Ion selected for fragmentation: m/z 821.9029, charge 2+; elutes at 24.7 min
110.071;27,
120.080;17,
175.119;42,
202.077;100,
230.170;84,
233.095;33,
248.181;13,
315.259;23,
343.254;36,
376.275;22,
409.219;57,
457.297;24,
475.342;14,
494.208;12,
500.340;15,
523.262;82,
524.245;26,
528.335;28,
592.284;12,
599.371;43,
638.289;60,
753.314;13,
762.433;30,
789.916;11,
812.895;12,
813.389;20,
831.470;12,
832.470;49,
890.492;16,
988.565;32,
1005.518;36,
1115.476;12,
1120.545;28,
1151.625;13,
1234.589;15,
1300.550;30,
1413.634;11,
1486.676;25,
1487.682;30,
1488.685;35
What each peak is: 120.080 -> imm F, 175.119 -> y1, 230.170 -> intact tag, 315.259 -> a1, 343.254 -> b1, 409.219 -> y3, 457.297 -> b2, 500.340 -> a3, 523.262 -> y4, 528.335 -> b3, 599.371 -> b4, 638.289 -> y5, 753.314 -> y6, 762.433 -> b5, 812.895 -> precursor-H2O++, 813.389 -> precursor-NH3++, 890.492 -> b6, 1005.518 -> b7, 1115.476 -> y9, 1120.545 -> b8, 1234.589 -> b9, 1300.550 -> y11
Call: (+229.16)-LNAAYQN(+0.98)N(+0.98)NSFR
Confidence: tentative
Other possibilities: (+229.16)-LNAAYQN(+0.98)NN(+0.98)SFR - tentative
Protein match: TonB-dependent siderophore receptor (EU348_12360, A0A411DNI3)
Residues: 209-220
Neutral mass: 1641.791 Da

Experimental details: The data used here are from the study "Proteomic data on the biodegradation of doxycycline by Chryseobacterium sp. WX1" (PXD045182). Sample source (organism): Chryseobacterium sp. P567. Sample details: strain: WX1; material: cells; time: 24 h; medium: doxycycline degradation medium. The protease used was trypsin. Instrument and fragmentation method: Orbitrap Exploris 480, HCD.